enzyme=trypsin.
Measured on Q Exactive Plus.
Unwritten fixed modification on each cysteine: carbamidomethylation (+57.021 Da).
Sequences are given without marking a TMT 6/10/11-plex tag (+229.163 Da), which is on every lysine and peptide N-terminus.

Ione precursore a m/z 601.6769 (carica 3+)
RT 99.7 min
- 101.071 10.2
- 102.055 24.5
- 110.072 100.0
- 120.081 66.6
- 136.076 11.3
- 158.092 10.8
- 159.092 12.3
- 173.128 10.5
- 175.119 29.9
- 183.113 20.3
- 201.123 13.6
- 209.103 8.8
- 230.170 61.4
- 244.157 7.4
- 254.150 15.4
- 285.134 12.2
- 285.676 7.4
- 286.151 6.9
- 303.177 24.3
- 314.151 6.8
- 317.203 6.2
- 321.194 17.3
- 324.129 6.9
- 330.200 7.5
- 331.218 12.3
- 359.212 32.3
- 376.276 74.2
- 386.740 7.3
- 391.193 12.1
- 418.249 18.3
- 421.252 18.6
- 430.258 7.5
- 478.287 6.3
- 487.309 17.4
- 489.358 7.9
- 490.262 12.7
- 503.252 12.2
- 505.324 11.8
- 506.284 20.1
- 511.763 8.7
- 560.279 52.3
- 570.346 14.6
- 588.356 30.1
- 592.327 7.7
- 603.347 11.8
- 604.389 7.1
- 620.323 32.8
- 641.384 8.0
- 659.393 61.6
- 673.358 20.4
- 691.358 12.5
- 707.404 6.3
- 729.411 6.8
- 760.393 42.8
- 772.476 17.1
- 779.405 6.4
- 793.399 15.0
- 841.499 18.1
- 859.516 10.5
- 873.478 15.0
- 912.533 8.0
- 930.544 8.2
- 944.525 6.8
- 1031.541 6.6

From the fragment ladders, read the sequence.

The precursor sits at m/z 601.6769 with charge 3+, so the neutral mass is 1802.009 Da.

y ions read from the C-terminal end; the starting point is water plus a proton (19.018):
y1 175.119: +156.101 = R
y2 303.177: +128.058 = Q
y4 503.252: +200.075 = tentatively A + E, order unknown
y5 560.279: +57.027 = G
y6 673.358: +113.079 = L/I
y7 760.393: +87.035 = S
y8 873.478: +113.085 = L/I
y9 944.525: +71.047 = A
y10 1031.541: +87.016 = S
Step from the last y ion to MH+: 771.48 = an unassigned stretch

b series, read from the N-terminus, beginning at a proton (1.007):
b1 317.203: +316.196 = S with the terminal +229.16
b3 487.309: +170.106 = tentatively A + V, or G + L/I, order unknown
b4 588.356: +101.047 = T
b5 659.393: +71.037 = A
b6 772.476: +113.083 = L/I
b7 859.516: +87.040 = S
b8 930.544: +71.028 = A

Result: S[170.106 Da]TALSALSLG[200.075 Da]QR, incomplete where a mass is shown. I and L are not distinguished.

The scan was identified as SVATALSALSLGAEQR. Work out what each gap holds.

The gap of 170.106 is VA, calculated 170.106.
The gap of 200.075 is AE, calculated 200.080.
The whole peptide comes to 1802.010 Da, against 1802.009 measured.

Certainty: 99%
Peak identities: y1 (175.12); y2 (303.18); y4 (503.25); y5 (560.28); y6 (673.36); y7 (760.39); y8 (873.48); y9 (944.53); y10 (1031.54); b1 (317.20); b3 (487.31); b4 (588.36); b5 (659.39); b6 (772.48); b7 (859.52); b8 (930.54); y1-NH3 (158.09); y2-NH3 (286.15); b4-H2O (570.35); b5-H2O (641.38); b7-H2O (841.50); b8-H2O (912.53); imm. Q (101.07); imm. E (102.06); whole tag (230.17)